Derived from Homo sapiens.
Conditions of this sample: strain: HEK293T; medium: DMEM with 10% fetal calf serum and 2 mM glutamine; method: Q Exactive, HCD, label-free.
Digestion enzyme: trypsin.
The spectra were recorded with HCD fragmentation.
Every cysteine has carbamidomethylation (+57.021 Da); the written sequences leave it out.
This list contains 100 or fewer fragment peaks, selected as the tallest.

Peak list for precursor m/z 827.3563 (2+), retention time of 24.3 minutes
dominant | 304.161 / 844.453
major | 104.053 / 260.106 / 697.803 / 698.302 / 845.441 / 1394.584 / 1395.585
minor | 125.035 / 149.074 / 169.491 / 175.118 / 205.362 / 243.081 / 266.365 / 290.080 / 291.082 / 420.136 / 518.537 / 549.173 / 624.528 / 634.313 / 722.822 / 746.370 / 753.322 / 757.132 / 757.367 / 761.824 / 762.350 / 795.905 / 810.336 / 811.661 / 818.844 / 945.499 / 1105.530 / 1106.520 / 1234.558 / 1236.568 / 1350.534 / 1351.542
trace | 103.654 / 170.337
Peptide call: MQCECTPLSKDER
Assignment confidence: very high
Mods: only the fixed ones
Precursor neutral mass: 1652.698 Da
Peaks accounted for: 175.118 is y1; 304.161 is y2; 634.313 is y5; 844.453 is y7; 945.499 is y8; 1105.530 is y9; 1234.558 is y10; 1394.584 is y11; 697.803 is y11^2; 761.824 is y12^2; 260.106 is b2; 420.136 is b3; 549.173 is b4; 1350.534 is b11; 753.322 is y12-17^2; 243.081 is b2-17; 818.844 is p-17^2; 290.080 is CE internal; 104.053 is imm M; 698.302 is y11^2 iso1; 1351.542 is b11 iso1; 1395.585 is y11 iso1